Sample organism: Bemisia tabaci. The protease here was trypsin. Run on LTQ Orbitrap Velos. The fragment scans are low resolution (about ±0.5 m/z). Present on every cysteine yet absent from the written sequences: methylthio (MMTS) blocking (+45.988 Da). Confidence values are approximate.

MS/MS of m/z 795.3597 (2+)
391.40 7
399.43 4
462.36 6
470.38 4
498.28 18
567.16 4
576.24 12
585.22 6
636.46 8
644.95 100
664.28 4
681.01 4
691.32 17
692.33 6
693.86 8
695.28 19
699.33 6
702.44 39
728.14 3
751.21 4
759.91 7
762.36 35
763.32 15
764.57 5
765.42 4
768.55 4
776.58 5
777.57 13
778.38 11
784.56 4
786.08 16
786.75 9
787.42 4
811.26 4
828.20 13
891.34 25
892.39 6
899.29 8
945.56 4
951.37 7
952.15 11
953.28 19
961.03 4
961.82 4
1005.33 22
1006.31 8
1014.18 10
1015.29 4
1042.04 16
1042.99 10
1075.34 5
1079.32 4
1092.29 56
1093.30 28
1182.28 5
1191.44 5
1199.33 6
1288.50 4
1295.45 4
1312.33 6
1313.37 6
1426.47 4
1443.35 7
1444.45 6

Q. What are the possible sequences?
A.
1) ADDPVSNEADNALMK	99%

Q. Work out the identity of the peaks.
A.
m/z 644.95: y12²⁺
m/z 1092.29: y10
m/z 702.44: y13²⁺
m/z 762.36: y7
m/z 1093.30: y10 13C
m/z 891.34: y8
m/z 1005.33: y9
m/z 498.28: b5
m/z 691.32: y6
m/z 786.08: precursor-H2O²⁺
m/z 763.32: y7 13C
m/z 828.20: b8
m/z 576.24: y5
m/z 1014.18: b10
m/z 1006.31: y9 13C
m/z 899.29: b9
m/z 1443.35: b14
m/z 759.91: y14²⁺
m/z 585.22: b6
m/z 892.39: y8 13C
m/z 692.33: y6 13C
m/z 699.33: b7
m/z 1312.33: b13
m/z 1313.37: b13 13C
m/z 1444.45: b14 13C
m/z 462.36: y4
m/z 1199.33: b12
m/z 1182.28: b12-NH3
m/z 1075.34: y10-NH3
m/z 1191.44: y11
m/z 1288.50: y12
m/z 1426.47: b14-NH3
m/z 811.26: b8-NH3
m/z 1295.45: b13-NH3
m/z 567.16: b6-H2O
m/z 1015.29: b10 13C

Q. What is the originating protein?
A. LIM zinc-binding domain-containing protein (BEMITA_LOCUS9983, A0A9P0F469), residues 551 to 565.

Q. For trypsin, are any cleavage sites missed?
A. None present.

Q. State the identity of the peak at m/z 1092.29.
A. Assignment for m/z 1092.29: y10, i.e. the last 10 residues (SNEADNALMK), charge 1+.

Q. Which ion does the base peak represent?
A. The ion at m/z 644.95 is y12²⁺, corresponding to the last 12 residues (PVSNEADNALMK), charge 2+.